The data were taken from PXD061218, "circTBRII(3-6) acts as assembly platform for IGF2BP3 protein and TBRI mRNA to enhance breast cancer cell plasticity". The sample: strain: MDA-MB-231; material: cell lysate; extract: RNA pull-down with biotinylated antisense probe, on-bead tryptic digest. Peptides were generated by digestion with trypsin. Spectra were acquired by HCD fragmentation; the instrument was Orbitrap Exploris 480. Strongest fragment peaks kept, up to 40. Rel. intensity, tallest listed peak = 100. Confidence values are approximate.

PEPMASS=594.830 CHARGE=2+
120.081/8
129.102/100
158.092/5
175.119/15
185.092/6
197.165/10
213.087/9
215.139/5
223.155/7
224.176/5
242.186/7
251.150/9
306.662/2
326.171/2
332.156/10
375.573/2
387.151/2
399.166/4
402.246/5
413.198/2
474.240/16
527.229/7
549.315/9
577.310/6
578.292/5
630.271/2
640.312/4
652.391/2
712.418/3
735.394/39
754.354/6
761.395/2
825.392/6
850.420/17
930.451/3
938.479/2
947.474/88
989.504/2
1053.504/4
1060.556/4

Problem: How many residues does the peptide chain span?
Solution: It has 9 residues.

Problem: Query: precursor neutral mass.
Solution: Neutral mass = 2 × (m/z − 1.00728) = 1187.645 Da.

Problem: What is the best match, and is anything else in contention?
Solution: KIPDWFLNR, probability 99%

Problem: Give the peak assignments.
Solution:
947.47 y7
735.39 y5
850.42 y6
474.24 y7(2+)
175.12 y1
549.32 y4
213.09 internal PD
120.08 immonium F
242.19 b2
185.09 internal PD-28
158.09 y1-17
402.25 y3
224.18 b2-18
399.17 internal PDW
1060.56 y8
930.45 y7-17
326.17 internal IPD

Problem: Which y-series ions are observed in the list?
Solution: y1, y3, y4, y5, y6, y7 and y8.